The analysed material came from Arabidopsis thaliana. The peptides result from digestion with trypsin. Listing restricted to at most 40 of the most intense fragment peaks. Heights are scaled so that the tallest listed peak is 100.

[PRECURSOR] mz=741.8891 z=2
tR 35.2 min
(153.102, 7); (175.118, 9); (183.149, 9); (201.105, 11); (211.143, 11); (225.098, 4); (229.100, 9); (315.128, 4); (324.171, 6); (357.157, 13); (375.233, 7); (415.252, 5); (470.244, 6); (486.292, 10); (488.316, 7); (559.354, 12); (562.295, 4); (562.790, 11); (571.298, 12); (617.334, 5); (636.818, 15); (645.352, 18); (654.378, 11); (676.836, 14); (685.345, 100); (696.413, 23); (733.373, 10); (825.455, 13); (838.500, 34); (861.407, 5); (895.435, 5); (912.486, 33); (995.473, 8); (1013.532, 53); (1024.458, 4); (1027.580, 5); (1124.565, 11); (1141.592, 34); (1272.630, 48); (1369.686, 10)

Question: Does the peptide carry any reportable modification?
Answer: No, nothing to report.

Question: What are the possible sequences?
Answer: IPMQTSEHALTVR
Probability: 0.99

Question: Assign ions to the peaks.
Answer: y12^2 (685.345); y9 (1013.532); y11 (1272.630); y10 (1141.592); y8 (912.486); y6 (696.413); y11^2 (636.818); y12-NH3^2 (676.836); y7 (825.455); int PMQ (357.157); y5 (559.354); b2 (211.143); int PM-CO (201.105); y10-NH3^2 (562.790); y10-NH3 (1124.565); y12 (1369.686); p-NH3^2 (733.373); y1 (175.118); a2 (183.149); int PM (229.100); y3 (375.233); y4 (488.316); b4 (470.244); b3-H2O (324.171); y10-H2O^2 (562.295)

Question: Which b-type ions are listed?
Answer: b2 and b4.

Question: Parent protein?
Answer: Cleavage and polyadenylation specificity factor subunit 1 (CPSF160, Q9FGR0), residues 1103 to 1115 (not unique: other genes encoding it, 3).

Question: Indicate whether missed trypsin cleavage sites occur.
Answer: No, none.